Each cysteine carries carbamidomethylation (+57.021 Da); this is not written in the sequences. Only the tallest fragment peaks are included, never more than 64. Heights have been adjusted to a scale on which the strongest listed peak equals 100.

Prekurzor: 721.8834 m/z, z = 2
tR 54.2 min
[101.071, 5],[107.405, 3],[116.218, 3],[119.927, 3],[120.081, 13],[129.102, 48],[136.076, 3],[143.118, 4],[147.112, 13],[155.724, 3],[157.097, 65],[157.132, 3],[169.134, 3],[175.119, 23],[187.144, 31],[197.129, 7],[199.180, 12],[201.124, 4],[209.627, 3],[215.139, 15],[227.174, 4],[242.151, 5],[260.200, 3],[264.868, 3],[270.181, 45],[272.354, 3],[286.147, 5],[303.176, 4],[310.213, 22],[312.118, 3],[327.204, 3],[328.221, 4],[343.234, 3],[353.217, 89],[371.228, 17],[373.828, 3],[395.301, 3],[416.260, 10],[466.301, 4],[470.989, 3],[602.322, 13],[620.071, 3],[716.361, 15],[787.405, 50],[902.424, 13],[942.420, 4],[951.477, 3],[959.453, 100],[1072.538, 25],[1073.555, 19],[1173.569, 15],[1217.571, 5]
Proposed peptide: (+43.01)-LLTIGDANGEIQR
Confidence: confident, 99%
Modifications: carbamylation on the N-terminus
Elemental formula: C60H103N19O22
Intensity explained: 84%
Assigned peaks: imm(Q) (101.071) | a1 (129.102) | b1 (157.097) | y1 (175.119) | internal LT-CO (187.144) | internal LT-H2O (197.129) | internal LT (215.139) | internal IQ (242.151) | b2 (270.181) | y2-NH3 (286.147) | y2 (303.176) | internal LTI-H2O (310.213) | internal LTI (328.221) | a3 (343.234) | b3-H2O (353.217) | b3 (371.228) | y3 (416.260) | b4-H2O (466.301) | y5 (602.322) | y6 (716.361) | y7 (787.405) | y8 (902.424) | y9-NH3 (942.420) | y9 (959.453) | y10 (1072.538) | y11 (1173.569)

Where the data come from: The specimen is from Homo sapiens. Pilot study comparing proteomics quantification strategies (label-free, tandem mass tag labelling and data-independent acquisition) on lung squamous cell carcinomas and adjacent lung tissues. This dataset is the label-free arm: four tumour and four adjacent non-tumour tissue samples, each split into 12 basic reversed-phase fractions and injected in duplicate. The sample: material: lung tissue; clinical group: lung squamous cell carcinoma tumor; method: label-free LC-MS/MS, Q Exactive, basic reversed-phase fractionation; fraction: bRPLC fraction 03. Enzymatic digestion was performed using trypsin. Ions fragmented via HCD.